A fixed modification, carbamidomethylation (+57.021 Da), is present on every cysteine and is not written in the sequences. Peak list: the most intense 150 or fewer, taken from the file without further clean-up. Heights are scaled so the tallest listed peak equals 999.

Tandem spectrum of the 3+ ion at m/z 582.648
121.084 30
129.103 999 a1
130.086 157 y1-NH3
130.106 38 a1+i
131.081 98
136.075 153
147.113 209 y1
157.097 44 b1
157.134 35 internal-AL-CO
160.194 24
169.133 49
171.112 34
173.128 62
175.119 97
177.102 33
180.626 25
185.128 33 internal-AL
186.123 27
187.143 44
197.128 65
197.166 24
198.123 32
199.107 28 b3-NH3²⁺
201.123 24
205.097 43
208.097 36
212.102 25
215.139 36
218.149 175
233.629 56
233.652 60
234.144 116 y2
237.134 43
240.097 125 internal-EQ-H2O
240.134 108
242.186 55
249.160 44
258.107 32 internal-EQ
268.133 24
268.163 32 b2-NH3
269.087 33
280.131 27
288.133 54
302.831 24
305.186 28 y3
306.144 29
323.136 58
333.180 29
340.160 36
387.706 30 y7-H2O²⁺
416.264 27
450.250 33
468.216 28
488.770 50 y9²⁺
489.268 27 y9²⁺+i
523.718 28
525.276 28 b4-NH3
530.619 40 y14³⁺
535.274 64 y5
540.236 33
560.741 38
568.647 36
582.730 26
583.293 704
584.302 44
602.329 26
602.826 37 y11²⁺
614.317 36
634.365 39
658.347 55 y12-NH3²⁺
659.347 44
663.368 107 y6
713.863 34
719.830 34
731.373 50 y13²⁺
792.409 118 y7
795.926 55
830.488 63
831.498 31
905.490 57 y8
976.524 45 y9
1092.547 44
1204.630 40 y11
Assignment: (+43.01)-LKEQLDALEKETASK [near certain, 99%]
Chemical formula: C74H128N20O28 | Calculated monoisotopic mass: 1744.9207 Da | Backbone bonds with an ion: 11 of 14 | Order not shown by the fragments: E3-Q4, L5-D6, E11-T12

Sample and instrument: The sample analysed here came from Homo sapiens. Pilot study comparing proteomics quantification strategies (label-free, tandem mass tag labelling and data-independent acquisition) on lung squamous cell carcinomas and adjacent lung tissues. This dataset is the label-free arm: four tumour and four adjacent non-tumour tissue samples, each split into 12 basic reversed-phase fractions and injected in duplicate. Recorded for this sample: material: lung tissue; clinical group: adjacent non-tumor lung; method: label-free LC-MS/MS, Q Exactive, basic reversed-phase fractionation; fraction: bRPLC fraction 03. Enzymatic digestion was performed using trypsin. Fragmentation method: HCD.